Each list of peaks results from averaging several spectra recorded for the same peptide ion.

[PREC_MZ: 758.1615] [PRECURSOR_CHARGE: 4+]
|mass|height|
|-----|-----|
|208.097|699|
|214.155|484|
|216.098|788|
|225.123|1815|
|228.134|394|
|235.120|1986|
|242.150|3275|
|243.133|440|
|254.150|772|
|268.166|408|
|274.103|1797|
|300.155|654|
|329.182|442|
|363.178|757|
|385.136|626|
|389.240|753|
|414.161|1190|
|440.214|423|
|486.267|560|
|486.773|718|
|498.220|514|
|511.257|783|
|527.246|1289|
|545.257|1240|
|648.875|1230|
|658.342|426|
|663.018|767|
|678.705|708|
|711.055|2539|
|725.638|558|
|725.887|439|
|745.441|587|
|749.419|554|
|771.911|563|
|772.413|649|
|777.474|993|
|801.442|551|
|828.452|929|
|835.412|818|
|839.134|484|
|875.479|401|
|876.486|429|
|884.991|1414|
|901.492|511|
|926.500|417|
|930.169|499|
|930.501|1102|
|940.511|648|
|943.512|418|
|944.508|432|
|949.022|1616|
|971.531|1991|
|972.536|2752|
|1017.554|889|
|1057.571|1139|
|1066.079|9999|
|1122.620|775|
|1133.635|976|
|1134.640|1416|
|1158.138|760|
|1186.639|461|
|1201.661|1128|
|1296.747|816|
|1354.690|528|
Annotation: 1066.079 y17++, 242.150 b2, 711.055 y17+++, 235.120 PH internal, 225.123 b2-NH3, 274.103 SGE internal, 949.022 y15++, 884.991 y14++, 648.875 y10++, 1057.571 y17-NH3++, 1201.661 y20++, 930.501 y24+++ iso1, 777.474 y6, 828.452 y13++, 1017.554 y16++, 1296.747 y10, 216.098 QS internal, 1122.620 y18++, 1158.138 y19++, 363.178 PHQ internal, 389.240 y6++, 678.705 y16+++, 300.155 GEL internal, 772.413 y12++ iso1, 940.511 y15-NH3++, 771.911 y12++, 801.442 y20+++, 498.220 b5-NH3, 930.169 y24+++, 839.134 y21+++, 214.155 a2, 329.182 b3, 243.133 EL internal, 876.486 y14-NH3++, 875.479 y7-NH3
Candidates:
1) IQSGELSAIPHQLIMDKIYDVLRAYR | 99%
Mods: none
Explained intensity: 66%
Cleavages seen: 14 of 25
Taxon: Escherichia coli
Residues whose order the peaks leave open: I1-Q2, G4-E5, M15-D16, K17-D20, V21-R26

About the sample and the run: The analysed material came from Escherichia coli. These are HCD spectra.